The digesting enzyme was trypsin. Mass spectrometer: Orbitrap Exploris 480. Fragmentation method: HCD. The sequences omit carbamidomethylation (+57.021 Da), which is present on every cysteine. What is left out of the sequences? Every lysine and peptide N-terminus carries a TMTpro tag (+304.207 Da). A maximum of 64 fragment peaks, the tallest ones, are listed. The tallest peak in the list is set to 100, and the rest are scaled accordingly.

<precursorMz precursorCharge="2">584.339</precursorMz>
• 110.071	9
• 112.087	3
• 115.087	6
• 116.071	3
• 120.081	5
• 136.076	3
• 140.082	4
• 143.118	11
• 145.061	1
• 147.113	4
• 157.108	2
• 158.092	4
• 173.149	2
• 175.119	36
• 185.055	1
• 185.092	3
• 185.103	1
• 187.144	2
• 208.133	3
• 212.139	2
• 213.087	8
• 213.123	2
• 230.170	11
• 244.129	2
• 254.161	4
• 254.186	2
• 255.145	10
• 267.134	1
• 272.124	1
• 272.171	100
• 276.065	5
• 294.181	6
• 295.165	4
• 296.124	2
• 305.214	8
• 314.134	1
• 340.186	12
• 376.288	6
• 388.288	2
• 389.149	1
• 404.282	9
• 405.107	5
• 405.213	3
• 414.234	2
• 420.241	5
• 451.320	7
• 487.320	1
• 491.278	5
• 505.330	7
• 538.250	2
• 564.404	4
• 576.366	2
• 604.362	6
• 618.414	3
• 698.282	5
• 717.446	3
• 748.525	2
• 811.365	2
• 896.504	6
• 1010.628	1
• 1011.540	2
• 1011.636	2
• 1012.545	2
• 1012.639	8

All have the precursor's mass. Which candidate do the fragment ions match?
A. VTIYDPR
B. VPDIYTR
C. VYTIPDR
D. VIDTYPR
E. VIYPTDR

Best fit: A

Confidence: high, 90%
Marked peaks: 112.087 imm(R-NH3), 136.076 imm(Y), 157.108 y1-H2O, 158.092 y1-NH3, 175.119 y1, 185.092 DP-CO internal, 213.087 DP internal, 254.161 y2-H2O, 255.145 y2-NH3, 272.171 y2, 305.214 tag ion, 376.288 a1, 404.282 b1, 487.320 b2-H2O, 505.330 b2, 618.414 b3, 896.504 b5